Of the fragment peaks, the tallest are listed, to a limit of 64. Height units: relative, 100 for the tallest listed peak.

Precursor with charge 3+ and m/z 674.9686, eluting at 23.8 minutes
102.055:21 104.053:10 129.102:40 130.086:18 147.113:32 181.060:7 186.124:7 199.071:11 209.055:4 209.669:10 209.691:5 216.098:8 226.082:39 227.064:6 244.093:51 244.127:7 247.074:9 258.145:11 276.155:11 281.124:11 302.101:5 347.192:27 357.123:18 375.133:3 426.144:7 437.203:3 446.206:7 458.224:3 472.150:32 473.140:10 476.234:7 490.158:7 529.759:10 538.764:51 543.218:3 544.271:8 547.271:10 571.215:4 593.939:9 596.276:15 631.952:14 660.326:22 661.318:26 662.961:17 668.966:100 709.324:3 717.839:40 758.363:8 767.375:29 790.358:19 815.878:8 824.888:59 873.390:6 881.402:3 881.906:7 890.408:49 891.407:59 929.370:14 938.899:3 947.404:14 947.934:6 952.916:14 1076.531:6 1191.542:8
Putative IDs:
  ENMDVDKDGKTENAEAEK [99%]
Mods: none; Elemental formula: C80H131N23O36S; Calculated mass: 2021.8848 Da; Mass error: -0.4 ppm; Intensity explained: 88%; Backbone bonds with an ion: 16 of 17; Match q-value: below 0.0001; Stretches of unproven order: G9-K10
Annotated peaks: 102.055 is a1 | 104.053 is M immonium | 129.102 is y1-H2O | 130.086 is y1-NH3 | 147.113 is y1 | 186.124 is internal GK | 216.098 is a2 | 226.082 is b2-H2O | 227.064 is b2-NH3 | 244.093 is b2 | 244.127 is internal DK | 247.074 is internal MD | 258.145 is y2-H2O | 276.155 is y2 | 347.192 is y3 | 357.123 is b3-H2O | 375.133 is b3 | 437.203 is y8-H2O++ | 446.206 is y8++ | 458.224 is y4-H2O | 472.150 is b4-H2O | 476.234 is y4 | 490.158 is b4 | 529.759 is y10-H2O++ | 538.764 is y10++ | 547.271 is y5 | 571.215 is b5-H2O | 593.939 is y16+++ | 596.276 is y11++ | 631.952 is y17+++ | 660.326 is y12++ | 661.318 is y6 | 668.966 is precursor-H2O+++ | 709.324 is y13-NH3++ | 717.839 is y13++ | 758.363 is y14-H2O++ | 767.375 is y14++ | 790.358 is y7 | 815.878 is y15-H2O++ | 824.888 is y15++ | 873.390 is y8-H2O | 881.402 is y16-H2O++ | 881.906 is y16-H2O++ 13C | 890.408 is y16++ | 891.407 is y8 | 929.370 is b8-H2O | 938.899 is b17++ | 1076.531 is y10 | 1191.542 is y11

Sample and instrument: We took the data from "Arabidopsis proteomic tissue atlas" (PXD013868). The sample derives from Arabidopsis thaliana. The sample: strain: Columbia-0; genotype: wild type. Proteins were proteolysed with trypsin. Which instrument and fragmentation? Q Exactive HF and HCD.